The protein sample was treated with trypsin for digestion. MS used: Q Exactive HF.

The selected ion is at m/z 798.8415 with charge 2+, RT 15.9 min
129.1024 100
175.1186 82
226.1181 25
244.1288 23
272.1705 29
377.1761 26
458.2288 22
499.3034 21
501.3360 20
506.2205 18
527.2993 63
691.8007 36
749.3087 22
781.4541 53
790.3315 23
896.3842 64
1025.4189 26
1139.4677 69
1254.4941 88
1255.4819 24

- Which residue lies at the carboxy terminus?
  R (arginine).

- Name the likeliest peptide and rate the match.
  VDKDNEDFQESN(deam)R, 98%

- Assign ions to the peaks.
  175.12 = y1, 244.13 = internal DK, 377.18 = y3, 458.23 = b4, 506.22 = y4, 691.80 = y11++, 749.31 = y12++, 790.33 = precursor-NH3++, 896.38 = y7, 1025.42 = y8, 1139.47 = y9, 1254.49 = y10

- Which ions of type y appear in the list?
  y1, y3, y4, y7, y8, y9, y10, y11 and y12.

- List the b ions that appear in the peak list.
  b4.